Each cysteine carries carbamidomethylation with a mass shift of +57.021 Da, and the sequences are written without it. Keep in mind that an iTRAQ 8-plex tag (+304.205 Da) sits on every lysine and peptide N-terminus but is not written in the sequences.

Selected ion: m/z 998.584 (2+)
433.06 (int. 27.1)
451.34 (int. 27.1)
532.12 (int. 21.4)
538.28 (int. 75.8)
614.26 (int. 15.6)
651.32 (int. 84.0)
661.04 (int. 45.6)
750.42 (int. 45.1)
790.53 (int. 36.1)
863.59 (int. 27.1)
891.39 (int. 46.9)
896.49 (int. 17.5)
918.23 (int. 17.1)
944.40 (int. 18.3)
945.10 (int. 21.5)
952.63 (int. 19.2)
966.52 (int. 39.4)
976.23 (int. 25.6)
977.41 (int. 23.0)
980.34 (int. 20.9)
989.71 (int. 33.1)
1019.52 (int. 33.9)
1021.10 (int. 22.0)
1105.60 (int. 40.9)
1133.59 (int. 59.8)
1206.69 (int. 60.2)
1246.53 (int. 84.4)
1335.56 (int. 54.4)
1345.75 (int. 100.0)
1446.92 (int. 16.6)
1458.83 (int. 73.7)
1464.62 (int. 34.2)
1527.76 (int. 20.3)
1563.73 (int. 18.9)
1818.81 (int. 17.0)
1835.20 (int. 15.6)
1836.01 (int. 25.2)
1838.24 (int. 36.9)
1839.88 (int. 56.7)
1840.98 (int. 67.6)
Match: QVEETGANIVLSK
Match confidence: 0.99
Matched intensity: 69% | Bonds covered: 11 of 12 | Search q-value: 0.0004 | Source protein: T-complex protein 1 subunit eta (CCT7, P42943) | Protein's organism: Saccharomyces cerevisiae | Residues the ladder does not order: G6-A7
What each peak is: 433.06 b1 | 451.34 y1 | 532.12 b2 | 538.28 y2 | 651.32 y3 | 661.04 b3 | 750.42 y4 | 790.53 b4 | 863.59 y5 | 891.39 b5 | 989.71 precursor-18^2 | 1019.52 b7 | 1105.60 y8 | 1133.59 b8 | 1206.69 y9 | 1246.53 b9 | 1335.56 y10 | 1345.75 b10 | 1458.83 b11 | 1464.62 y11 | 1527.76 b12-18 | 1563.73 y12

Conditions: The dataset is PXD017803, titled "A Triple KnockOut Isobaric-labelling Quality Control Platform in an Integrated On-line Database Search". Species sampled: Saccharomyces cerevisiae. The digesting enzyme was trypsin. Acquired with CID fragmentation. Fragment m/z values are accurate only to about 0.5.